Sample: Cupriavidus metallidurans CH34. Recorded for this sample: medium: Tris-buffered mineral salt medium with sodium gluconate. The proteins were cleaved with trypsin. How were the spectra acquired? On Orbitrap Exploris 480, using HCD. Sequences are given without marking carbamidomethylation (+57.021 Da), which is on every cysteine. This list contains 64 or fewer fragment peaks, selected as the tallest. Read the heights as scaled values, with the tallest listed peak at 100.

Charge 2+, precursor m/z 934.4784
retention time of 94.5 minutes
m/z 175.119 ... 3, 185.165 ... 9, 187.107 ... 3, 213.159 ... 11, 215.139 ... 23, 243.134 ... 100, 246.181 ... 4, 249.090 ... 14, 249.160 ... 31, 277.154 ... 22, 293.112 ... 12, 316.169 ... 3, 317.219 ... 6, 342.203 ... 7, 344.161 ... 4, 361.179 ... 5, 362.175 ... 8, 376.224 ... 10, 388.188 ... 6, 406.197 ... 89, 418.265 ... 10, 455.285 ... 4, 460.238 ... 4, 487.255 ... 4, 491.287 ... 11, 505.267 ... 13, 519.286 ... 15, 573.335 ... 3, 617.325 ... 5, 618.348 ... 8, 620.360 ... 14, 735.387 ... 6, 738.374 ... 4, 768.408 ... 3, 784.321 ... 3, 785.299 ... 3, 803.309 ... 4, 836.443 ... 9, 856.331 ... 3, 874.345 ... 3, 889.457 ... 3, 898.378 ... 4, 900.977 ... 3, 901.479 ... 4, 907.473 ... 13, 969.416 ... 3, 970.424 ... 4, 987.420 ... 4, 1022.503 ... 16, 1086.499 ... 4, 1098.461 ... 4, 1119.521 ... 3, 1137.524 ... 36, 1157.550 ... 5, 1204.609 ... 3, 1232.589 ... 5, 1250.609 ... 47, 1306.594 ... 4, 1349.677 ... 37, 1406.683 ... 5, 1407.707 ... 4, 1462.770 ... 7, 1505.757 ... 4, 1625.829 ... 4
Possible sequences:
1. IEYIVLDDATDTTTAVK (99%)
Formula: C82H134N18O31; Theoretical neutral mass: 1866.9462 Da; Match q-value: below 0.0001; Protein: ABC-type transporter, periplasmic component (Rmet_3513, Q1LHJ1); Protein's organism: Cupriavidus metallidurans
Assignments:
185.165 → int. IV-28
213.159 → int. IV
215.139 → a(2)
243.134 → b(2)
246.181 → y(2)
249.160 → int. YI-28
277.154 → int. YI
293.112 → int. EY
317.219 → y(3)
376.224 → int. YIV
388.188 → b(3)-18
406.197 → b(3)
418.265 → y(4)
491.287 → a(4)
505.267 → int. EYIV
519.286 → b(4)
618.348 → b(5)
620.360 → y(6)
735.387 → y(7)
836.443 → y(8)
889.457 → y(9)-18
907.473 → y(9)
1022.503 → y(10)
1119.521 → y(11)-18
1137.524 → y(11)
1232.589 → y(12)-18
1250.609 → y(12)
1349.677 → y(13)
1462.770 → y(14)
1625.829 → y(15)